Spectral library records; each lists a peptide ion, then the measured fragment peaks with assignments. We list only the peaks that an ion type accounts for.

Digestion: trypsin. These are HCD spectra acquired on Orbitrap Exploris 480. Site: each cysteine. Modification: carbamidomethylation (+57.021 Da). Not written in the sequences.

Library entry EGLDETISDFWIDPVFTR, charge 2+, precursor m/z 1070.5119
add_peak(245.0765, 0.12) int. DE
add_peak(282.1457, 0.08) b3-H2O
add_peak(397.1702, 0.13) b4-H2O
add_peak(415.1819, 0.10) b4
add_peak(423.2325, 0.14) y3
add_peak(619.3551, 1.00) y5
add_peak(627.2609, 0.32) b6-H2O
add_peak(645.2701, 0.11) b6
add_peak(734.3808, 0.42) y6
add_peak(740.3437, 0.12) b7-H2O
add_peak(847.4654, 0.31) y7
add_peak(1033.5419, 0.31) y8
add_peak(1180.6067, 0.30) y9
add_peak(1295.6244, 0.25) y10
add_peak(1382.6832, 0.75) y11
add_peak(1495.7679, 0.33) y12
add_peak(1596.8068, 0.14) y13
Match probability: 99%